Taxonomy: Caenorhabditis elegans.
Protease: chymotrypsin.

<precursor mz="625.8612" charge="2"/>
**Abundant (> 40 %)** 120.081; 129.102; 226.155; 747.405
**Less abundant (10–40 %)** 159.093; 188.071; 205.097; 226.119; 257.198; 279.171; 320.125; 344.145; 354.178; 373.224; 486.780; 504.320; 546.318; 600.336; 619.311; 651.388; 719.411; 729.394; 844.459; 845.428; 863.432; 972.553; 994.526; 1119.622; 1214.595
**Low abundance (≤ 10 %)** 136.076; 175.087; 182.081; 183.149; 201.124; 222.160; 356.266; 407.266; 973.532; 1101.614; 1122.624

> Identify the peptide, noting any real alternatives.
KKVEDFPKFL, near certain

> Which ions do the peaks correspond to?
279.171 = y2, 407.266 = y3, 504.320 = y4, 651.388 = y5, 994.526 = y8, 1122.624 = y9, 257.198 = b2, 356.266 = b3, 600.336 = b5, 747.405 = b6, 844.459 = b7, 972.553 = b8, 486.780 = b8++, 1119.622 = b9, 729.394 = b6-H2O, 1101.614 = b9-H2O, 719.411 = a6, 226.155 = PK internal, 344.145 = VED internal, 373.224 = FPK internal, 120.081 = Imm-F

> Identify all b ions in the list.
b2, b3, b5, b6, b7, b8 and b9.

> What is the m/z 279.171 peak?
m/z 279.171 = y2; the last 2 residues (FL), charge 1+.

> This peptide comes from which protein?
Elongation factor 1-alpha (eef-1A.1, P53013), residues 385 to 394.